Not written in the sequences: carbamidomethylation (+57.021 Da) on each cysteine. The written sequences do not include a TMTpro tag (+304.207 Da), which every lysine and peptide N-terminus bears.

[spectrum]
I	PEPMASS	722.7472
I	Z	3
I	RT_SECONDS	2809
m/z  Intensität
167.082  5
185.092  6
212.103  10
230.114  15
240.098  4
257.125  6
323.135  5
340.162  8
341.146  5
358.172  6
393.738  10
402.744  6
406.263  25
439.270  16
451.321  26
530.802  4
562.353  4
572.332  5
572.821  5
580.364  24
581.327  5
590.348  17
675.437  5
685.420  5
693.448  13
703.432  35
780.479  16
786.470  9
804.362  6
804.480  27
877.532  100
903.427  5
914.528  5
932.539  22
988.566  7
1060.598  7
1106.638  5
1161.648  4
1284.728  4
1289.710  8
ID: TPSLTQQTQPSLEK 99%
Precursor error: +0.4 ppm
Share of listed intensity explained: 88%
Taxon: Mus musculus
Identified fragments: 167.082 [internal-PS-H2O] | 185.092 [internal-PS] | 212.103 [internal-TQ-H2O] | 230.114 [internal-TQ] | 257.125 [internal-QQ] | 340.162 [internal-TQQ-H2O] | 358.172 [internal-TQQ] | 406.263 [b1] | 439.270 [y5²⁺] | 451.321 [y1] | 562.353 [a3] | 572.332 [b3-H2O] | 580.364 [y2] | 590.348 [b3] | 675.437 [y3-H2O] | 685.420 [b4-H2O] | 693.448 [y3] | 703.432 [b4] | 780.479 [y4] | 786.470 [b5-H2O] | 804.480 [b5] | 877.532 [y5] | 914.528 [b6-H2O] | 932.539 [b6] | 988.566 [y6-NH3] | 1060.598 [b7] | 1106.638 [y7] | 1161.648 [b8] | 1289.710 [b9]

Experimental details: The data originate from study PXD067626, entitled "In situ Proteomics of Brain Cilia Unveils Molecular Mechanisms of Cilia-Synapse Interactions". The sample comes from Mus musculus. The sample: extract: streptavidin-enriched biotinylated proteins; fraction: fraction 7. Enzyme: trypsin. Note that fragmentation was by HCD.